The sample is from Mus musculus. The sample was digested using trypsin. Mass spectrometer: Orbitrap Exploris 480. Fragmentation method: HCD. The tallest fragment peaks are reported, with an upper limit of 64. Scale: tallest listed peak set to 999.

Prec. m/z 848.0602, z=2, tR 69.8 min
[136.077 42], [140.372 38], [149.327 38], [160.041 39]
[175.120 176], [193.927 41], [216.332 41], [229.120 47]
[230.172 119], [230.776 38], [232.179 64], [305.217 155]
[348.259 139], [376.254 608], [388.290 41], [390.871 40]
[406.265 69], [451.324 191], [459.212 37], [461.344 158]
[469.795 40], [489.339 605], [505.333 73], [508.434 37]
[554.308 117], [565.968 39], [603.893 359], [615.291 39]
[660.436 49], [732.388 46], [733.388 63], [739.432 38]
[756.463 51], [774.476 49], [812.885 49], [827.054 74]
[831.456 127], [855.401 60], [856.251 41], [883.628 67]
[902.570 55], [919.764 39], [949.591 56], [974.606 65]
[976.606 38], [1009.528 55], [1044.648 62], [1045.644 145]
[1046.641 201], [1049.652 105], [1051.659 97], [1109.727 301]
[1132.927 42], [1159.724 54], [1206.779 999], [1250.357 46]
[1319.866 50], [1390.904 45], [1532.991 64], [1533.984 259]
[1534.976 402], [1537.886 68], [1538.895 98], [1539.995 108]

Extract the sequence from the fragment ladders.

A precursor at m/z 848.0602 with charge 2+ means a neutral mass of 1694.106 Da.

y ions in order from the C-terminus, measured from water plus a proton (19.018):
y1 451.324: +432.306 = K(+304.21)
y2 883.628: +432.304 = K(+304.21)
y4 1109.727: +226.099 = maybe E + P; order not shown
y5 1206.779: +97.052 = P
y6 1319.866: +113.087 = L/I
Difference between MH+ and the last y ion: 375.25 = A with the terminal +304.21

From a start of one proton (1.007), the b ions read from the N-terminal end:
b1 376.254: +375.247 = A with the terminal +304.21
b2 489.339: +113.085 = L/I

Result: (tmtpro)-ALP<gap 226.099>K(tmtpro)K(tmtpro), incomplete where a mass is shown. Leu and Ile weigh the same, so both are written L.

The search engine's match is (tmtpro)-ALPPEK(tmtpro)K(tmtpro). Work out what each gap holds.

PE accounts for the 226.099 gap (calc. 226.095).
The peptide's calculated mass is 1694.091 Da.

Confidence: 0.90
Marked peaks: 305.217 -> intact tag, 348.259 -> a1, 376.254 -> b1, 451.324 -> y1, 461.344 -> a2, 489.339 -> b2, 603.893 -> y5++, 660.436 -> y6++, 756.463 -> internal PPEK(tmtpro), 883.628 -> y2, 1109.727 -> y4, 1206.779 -> y5, 1319.866 -> y6